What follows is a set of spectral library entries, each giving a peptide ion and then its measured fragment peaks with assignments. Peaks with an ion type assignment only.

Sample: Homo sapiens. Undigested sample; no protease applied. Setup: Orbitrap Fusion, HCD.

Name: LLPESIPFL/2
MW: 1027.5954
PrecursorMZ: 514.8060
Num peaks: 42
86.0963 100 immonium L/I
120.0807 40 immonium F
132.1019 56 y1
173.1286 2 int. SI-CO
183.1494 2 int. LP-CO
199.1079 10 int. PE-CO
199.1807 42 a2
201.1235 2 int. SI
211.1443 3 int. LP
217.0821 2 int. ES
217.1338 26 int. PF-CO
227.1029 27 int. PE
227.1757 27 b2
245.1288 24 int. PF
279.1708 20 y2
296.1246 35 int. PES-H2O
314.1352 32 int. PES
324.2285 1 b3
340.1866 2 int. LPE
358.2128 3 y3-H2O
376.2236 90 y3
427.2195 25 int. LPES
435.2612 1 b4-H2O
453.2714 3 b4
471.2972 1 y4-H2O
489.3079 3 y4
505.8010 1 precursor-H2O(2+)
512.3085 4 a5
522.2932 6 b5-H2O
524.2725 10 int. PESIP
540.3044 10 b5
576.3406 1 y5
625.3928 5 a6
635.3771 34 b6-H2O
653.3881 43 b6
671.3408 18 int. PESIPF
732.4303 2 b7-H2O
750.4406 7 b7
784.4281 3 y7-H2O
802.4346 37 y7
879.4982 5 b8-H2O
897.5090 17 b8
Match confidence: 99%

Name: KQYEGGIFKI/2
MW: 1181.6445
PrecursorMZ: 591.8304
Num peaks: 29
86.0961 68 immonium L/I
101.0705 25 immonium Q
101.1070 13 a1
102.0545 10 immonium E
120.0804 88 immonium F
132.1019 12 y1
136.0753 48 immonium Y
228.1345 11 int. GGI
239.1500 21 b2-H2O
240.1341 24 b2-NH3
243.1697 10 y2-NH3
257.1609 14 b2
260.1968 59 y2
375.2026 10 int. GGIF
407.1548 14 int. YEGG
407.2649 20 y3
583.3165 32 precursor-NH3(2+)
634.3945 19 y6
663.3071 21 b6
748.3956 20 a7
759.3647 13 b7-NH3
776.3935 65 b7
905.4500 12 b8-H2O
923.4635 100 b8
926.4990 65 y8
1036.5400 20 y9-H2O
1037.5328 28 y9-NH3
1051.5612 12 b9
1054.5587 55 y9
Match confidence: 99%

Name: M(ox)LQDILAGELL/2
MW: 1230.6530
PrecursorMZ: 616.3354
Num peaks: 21
86.0964 87 immonium L/I
102.0550 12 immonium E
132.1021 14 y1
227.1759 6 y2-H2O
233.1326 15 a2
245.1866 49 y2
258.1091 8 int. AGE
261.1269 10 b2
300.1559 11 int. GEL
357.1782 12 int. LQD
371.1939 11 int. LAGE
389.1856 14 b3
484.2789 6 y5-H2O
502.2885 16 y5
504.2141 24 b4
607.3315 14 precursor-H2O(2+)
730.3835 34 b6
801.4202 27 b7
858.4415 11 b8
987.4839 100 b9
1100.5613 12 b10
Match confidence: 99%